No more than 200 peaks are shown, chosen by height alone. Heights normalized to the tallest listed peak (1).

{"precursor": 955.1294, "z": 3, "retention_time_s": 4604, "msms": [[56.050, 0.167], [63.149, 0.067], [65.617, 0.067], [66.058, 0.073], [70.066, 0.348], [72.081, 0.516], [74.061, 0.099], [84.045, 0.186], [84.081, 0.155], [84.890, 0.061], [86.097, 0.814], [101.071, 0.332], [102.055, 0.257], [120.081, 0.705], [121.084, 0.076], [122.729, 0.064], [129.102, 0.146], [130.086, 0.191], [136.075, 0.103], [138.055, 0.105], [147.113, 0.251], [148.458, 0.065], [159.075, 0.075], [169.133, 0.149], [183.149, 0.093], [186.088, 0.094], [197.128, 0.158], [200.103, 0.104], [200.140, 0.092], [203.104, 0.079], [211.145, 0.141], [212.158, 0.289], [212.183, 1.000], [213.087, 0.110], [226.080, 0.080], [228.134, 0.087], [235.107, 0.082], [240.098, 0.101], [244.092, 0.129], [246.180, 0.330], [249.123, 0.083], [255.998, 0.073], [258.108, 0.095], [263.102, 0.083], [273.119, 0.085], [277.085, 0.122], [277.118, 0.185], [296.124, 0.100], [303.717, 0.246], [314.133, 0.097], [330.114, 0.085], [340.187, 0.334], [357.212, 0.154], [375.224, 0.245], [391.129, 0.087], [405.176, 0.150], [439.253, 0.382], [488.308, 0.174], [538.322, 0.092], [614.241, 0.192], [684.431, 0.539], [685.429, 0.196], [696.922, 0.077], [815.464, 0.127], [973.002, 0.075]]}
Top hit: ETTGNEPLEVFEQAM(ox)ENIMPVLEVK
Conf.: high
PTMs: oxidation on M15
Elemental formula: C124H199N29O44S2
Mass error: -0.1 ppm
Cleavages seen: 6 of 24
Protein: Small ribosomal subunit protein uS7 (rpsG, A0A3F3HFN4)
Position in protein: 52-76
Observed mass: 2862.366 Da
Order taken from the database: E1-I18, P20-V21
Fragment matches: 70.066 imm P, 72.081 imm V, 74.061 y1^2, 84.045 imm E-H2O, 84.081 imm K-NH3, 86.097 imm L/I, 101.071 imm Q, 102.055 a1, 120.081 imm F, 121.084 imm F iso1, 129.102 y1-H2O, 130.086 y1-NH3, 147.113 y1, 159.075 int. TG, 169.133 int. PV-CO, 183.149 int. PL-CO, 197.128 int. PV, 200.103 int. QA, 200.140 int. NI-CO, 203.104 a2, 211.145 int. PL, 213.087 b2-H2O, 228.134 int. NI, 240.098 int. EQ-H2O, 244.092 int. NE, 246.180 y2, 249.123 int. FE-CO, 258.108 int. EQ, 273.119 int. TGN, 277.085 int. M(ox)E, 277.118 int. FE, 314.133 b3-H2O, 340.187 int. EPL, 357.212 y3-H2O, 375.224 y3, 391.129 int. M(ox)EN, 405.176 int. FEQ, 439.253 int. PLEV, 488.308 y4, 538.322 int. PVLEV, 614.241 b6-H2O, 684.431 y6, 685.429 y6 iso1, 815.464 y7

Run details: Material from Fructobacillus tropaeoli was analysed. Proteolysis was carried out with trypsin. Instrument used: Q Exactive HF. Fragmentation used: HCD.